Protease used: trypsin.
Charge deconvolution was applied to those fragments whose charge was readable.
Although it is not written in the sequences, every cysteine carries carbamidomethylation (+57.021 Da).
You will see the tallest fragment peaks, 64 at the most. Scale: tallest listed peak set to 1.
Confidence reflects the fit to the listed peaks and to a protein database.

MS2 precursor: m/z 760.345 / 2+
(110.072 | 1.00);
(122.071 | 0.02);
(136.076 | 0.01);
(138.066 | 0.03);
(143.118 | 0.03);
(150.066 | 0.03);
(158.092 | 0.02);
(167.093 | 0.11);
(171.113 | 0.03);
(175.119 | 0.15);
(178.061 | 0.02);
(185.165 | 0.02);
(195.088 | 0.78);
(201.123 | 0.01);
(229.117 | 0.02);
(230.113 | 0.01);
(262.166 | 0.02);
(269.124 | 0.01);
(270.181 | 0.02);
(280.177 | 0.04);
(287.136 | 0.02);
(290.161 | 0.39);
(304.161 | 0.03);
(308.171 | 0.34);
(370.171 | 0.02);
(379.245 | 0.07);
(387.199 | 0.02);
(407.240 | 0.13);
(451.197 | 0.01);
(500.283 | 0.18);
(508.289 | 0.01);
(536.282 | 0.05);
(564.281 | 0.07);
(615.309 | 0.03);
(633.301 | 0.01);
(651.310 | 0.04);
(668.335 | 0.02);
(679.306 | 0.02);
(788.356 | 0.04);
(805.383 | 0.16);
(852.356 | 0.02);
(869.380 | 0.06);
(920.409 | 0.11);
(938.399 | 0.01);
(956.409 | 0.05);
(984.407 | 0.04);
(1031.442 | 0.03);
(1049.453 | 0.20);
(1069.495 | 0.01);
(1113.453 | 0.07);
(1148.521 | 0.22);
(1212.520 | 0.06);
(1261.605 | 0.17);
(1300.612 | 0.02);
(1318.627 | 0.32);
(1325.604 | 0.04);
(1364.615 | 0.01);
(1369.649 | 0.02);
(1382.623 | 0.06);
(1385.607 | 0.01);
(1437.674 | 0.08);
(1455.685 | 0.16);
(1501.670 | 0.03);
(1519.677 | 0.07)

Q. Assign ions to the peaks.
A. y1 +R (175.119); y2 +E (304.161); y3 +M(+15.99) (451.197); y4 +L (564.281); y5 +D (679.306); y6 +W(+3.99) (869.380); y7 +D (984.407); y8 +E (1113.453); y9 +V (1212.520); y10 +L (1325.604); y11 +G (1382.623); b2 +HG (195.088); b3 +L (308.171); b4 +V (407.240); b5 +E (536.282); b6 +D (651.310); b8 +W(+3.99)D (956.409); b9 +L (1069.495); y1-17 (158.092); y2-17 (287.136); y3-64 (387.199); y4-64 (500.283); y5-64 (615.309); y6-64 (805.383); y6-17 (852.356); y7-64 (920.409); y8-64 (1049.453); y9-64 (1148.521); y10-64 (1261.605); y11-64 (1318.627); y11-18 (1364.615); b3-18 (290.161); b6-18 (633.301); b8-18 (938.399); a2 (167.093); a3 (280.177); a4 (379.245); a5 (508.289); p (1519.677); internal GL-28 (143.118); internal GL (171.113); internal VE-28 (201.123); internal VE (229.117); internal GLV (270.181); H immonium (110.072)

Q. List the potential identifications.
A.
* HGLVEDW(+3.99)DLM(+15.99)ER, probability 90%

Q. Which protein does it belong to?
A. Actin-related protein 3 (LOC118266172, A0A0K2CU30, Spodoptera frugiperda), residues 80 to 91 (not unique: other genes encoding it, 1).

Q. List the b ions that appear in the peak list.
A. b2, b3, b4, b5, b6, b8 and b9.

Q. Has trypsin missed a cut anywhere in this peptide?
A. It has none.

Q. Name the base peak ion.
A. The ion H immonium accounts for m/z 110.072: the immonium ion of histidine.